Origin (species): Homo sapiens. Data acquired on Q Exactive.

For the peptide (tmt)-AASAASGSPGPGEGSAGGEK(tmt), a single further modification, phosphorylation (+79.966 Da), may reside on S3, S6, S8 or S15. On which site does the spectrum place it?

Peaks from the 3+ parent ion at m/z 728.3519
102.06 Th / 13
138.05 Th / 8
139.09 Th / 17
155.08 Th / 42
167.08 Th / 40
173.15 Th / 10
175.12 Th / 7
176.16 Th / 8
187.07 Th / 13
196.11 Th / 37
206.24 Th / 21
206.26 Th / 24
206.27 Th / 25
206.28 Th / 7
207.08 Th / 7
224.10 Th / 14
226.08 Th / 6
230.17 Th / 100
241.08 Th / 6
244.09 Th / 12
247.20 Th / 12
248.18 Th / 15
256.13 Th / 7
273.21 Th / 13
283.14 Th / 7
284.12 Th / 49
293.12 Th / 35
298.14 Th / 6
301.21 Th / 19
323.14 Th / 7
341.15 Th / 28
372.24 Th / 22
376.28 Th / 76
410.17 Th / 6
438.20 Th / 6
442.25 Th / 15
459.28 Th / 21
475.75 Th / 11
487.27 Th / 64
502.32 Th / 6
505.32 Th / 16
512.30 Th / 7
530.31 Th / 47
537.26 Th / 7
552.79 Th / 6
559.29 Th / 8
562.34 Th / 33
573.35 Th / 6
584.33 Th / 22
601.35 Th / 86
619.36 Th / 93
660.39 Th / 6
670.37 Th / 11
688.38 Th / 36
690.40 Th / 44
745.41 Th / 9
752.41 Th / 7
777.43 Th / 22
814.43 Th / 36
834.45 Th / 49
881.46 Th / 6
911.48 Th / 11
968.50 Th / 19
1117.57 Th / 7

The modification is placed on S8, which gives (tmt)-AASAASGS(ph)PGPGEGSAGGEK(tmt). On the basis of b6 at 688.38 and b7 at 745.41, the site that fits is S8, not S6. The site that agrees with b3 at 459.28, b4 at 530.31 and b6 at 688.38 is S8 and not S3. The observation of y10++ at 559.29, y6 at 777.43 and y7 at 834.45 is consistent with S8 and inconsistent with S15.

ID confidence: confident, 99%
Fragment assignments:
102.06,immonium E
155.08,int. PG
187.07,int. GE
226.08,int. GEG-H2O
230.17,whole tag
244.09,int. GEG
273.21,a1
284.12,int. PGE
301.21,b1
341.15,int. GPGE
372.24,b2
376.28,y1
438.20,int. PGPGE
459.28,b3
502.32,a4
505.32,y2
512.30,b4-H2O
530.31,b4
559.29,y10++
562.34,y3
573.35,a5
601.35,b5
619.36,y4
660.39,a6
670.37,b6-H2O
688.38,b6
690.40,y5
745.41,b7
777.43,y6
814.43,b8-H3PO4
834.45,y7
911.48,b9-H3PO4
968.50,b10-H3PO4
1117.57,y10